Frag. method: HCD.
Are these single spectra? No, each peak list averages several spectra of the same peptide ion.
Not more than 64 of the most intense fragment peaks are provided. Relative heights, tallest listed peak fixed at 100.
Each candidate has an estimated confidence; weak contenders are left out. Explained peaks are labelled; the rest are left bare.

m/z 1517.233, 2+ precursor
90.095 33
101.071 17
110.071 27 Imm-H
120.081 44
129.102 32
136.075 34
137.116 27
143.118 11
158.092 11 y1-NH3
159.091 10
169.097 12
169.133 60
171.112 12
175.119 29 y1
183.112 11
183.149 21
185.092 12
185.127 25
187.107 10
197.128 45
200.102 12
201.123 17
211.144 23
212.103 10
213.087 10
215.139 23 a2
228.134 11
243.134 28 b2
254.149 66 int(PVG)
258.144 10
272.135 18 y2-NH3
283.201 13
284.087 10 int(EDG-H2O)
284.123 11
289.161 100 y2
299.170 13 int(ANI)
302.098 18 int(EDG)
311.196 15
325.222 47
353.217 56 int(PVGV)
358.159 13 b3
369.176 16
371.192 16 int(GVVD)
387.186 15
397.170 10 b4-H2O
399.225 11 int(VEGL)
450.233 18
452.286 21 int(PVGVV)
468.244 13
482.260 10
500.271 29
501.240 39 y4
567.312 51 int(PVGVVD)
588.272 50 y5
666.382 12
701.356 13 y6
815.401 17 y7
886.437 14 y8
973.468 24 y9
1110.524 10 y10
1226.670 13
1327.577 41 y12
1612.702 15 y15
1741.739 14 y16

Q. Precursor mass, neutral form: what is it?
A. That works out to 3032.451 Da: (m/z − 1.00728) × 2.

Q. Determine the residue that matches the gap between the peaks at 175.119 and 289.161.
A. The interval measures 114.042 and matches asparagine (N), residue mass 114.043.

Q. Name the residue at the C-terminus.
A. Arginine [R].

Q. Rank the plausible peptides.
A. LEDGLPVGVVDVVEGLDGC(cam)HSANISPDNR - almost certain

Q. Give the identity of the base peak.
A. The ion observed at m/z 289.161 is y2. It represents the last 2 residues (NR), charge 1+.